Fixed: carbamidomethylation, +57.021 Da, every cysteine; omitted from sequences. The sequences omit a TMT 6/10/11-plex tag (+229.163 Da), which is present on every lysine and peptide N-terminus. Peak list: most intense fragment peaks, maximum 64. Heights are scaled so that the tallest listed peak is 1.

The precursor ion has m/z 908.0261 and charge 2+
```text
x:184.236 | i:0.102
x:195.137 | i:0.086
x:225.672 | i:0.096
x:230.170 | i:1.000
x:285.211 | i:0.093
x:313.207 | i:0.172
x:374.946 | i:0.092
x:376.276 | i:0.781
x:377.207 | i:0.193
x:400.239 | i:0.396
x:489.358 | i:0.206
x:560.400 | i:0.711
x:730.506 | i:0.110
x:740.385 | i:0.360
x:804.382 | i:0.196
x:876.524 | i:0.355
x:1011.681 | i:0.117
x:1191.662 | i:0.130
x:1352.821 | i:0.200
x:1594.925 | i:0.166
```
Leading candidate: M(+15.99)SPENPALAVAIK - 99%
Modified residues: oxidation on M1
Chemical formula: C75[13C]8H141N17[15N]2O23S
Calculated mass: 1814.0378 Da
Mass error: -0.1 ppm
Matched intensity: 76%
Bonds covered: 6 of 12
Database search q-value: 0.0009
Taxon: Homo sapiens
Specificity: one end was not made by the enzyme
Residues the ladder does not order: S2-N5, P6-L8, A9-V10
Fragment assignments:
```text
x:184.236 | i:0.102 | ion:none
x:195.137 | i:0.086 | ion:none
x:225.672 | i:0.096 | ion:none
x:230.170 | i:1.000 | ion:tag ion
x:285.211 | i:0.093 | ion:none
x:313.207 | i:0.172 | ion:none
x:374.946 | i:0.092 | ion:none
x:376.276 | i:0.781 | ion:y1
x:377.207 | i:0.193 | ion:b1
x:400.239 | i:0.396 | ion:b2-64
x:489.358 | i:0.206 | ion:y2
x:560.400 | i:0.711 | ion:y3
x:730.506 | i:0.110 | ion:y5
x:740.385 | i:0.360 | ion:b5-64
x:804.382 | i:0.196 | ion:b5
x:876.524 | i:0.355 | ion:none
x:1011.681 | i:0.117 | ion:y8
x:1191.662 | i:0.130 | ion:b10-64
x:1352.821 | i:0.200 | ion:none
x:1594.925 | i:0.166 | ion:none
```

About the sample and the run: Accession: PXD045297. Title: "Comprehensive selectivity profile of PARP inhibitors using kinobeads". The sample was obtained from Homo sapiens. Sample conditions: material: lysate mix of HEK293, K-562, HepG2 cells and placenta; method: kinobeads pull-down, TMT labelled. Digestion protease: trypsin.